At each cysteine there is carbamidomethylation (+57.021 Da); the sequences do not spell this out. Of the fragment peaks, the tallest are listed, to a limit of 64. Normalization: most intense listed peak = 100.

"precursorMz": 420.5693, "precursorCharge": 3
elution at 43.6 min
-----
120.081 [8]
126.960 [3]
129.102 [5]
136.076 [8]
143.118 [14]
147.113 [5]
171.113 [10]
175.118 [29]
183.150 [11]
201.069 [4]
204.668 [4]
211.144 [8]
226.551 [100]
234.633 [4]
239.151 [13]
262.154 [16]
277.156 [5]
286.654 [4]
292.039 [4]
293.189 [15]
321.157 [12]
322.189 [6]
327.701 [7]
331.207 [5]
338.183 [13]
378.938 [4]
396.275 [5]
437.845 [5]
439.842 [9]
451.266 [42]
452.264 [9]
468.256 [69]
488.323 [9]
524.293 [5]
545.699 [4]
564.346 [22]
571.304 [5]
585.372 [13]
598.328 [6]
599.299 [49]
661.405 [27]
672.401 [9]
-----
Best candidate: VRPDMPIIYR [0.99]
Modifications: none
Molecular formula: C57H94N16O14S
Theoretical neutral mass: 1258.6856 Da
Precursor error: +0.4 ppm
Share of listed intensity explained: 53%
Cleavages seen: 6 of 9
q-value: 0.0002
Observed mass: 1258.686 Da
Stretches of unproven order: V1-D4
Assignments:
175.12	y1
338.18	y2
451.27	y3
564.35	y4
661.41	y5
331.21	y5 2+
468.26	b4
234.63	b4 2+
599.30	b5
321.16	y2-NH3
239.15	b2-NH3
571.30	a5
183.15	internal PI-CO
211.14	internal PI
277.16	internal IY
136.08	imm(Y)

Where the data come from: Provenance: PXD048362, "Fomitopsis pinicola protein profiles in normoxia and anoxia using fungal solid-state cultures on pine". The sample was obtained from Fomitopsis pinicola. Cleavage enzyme: trypsin. What were the spectra measured on? Orbitrap Exploris 480.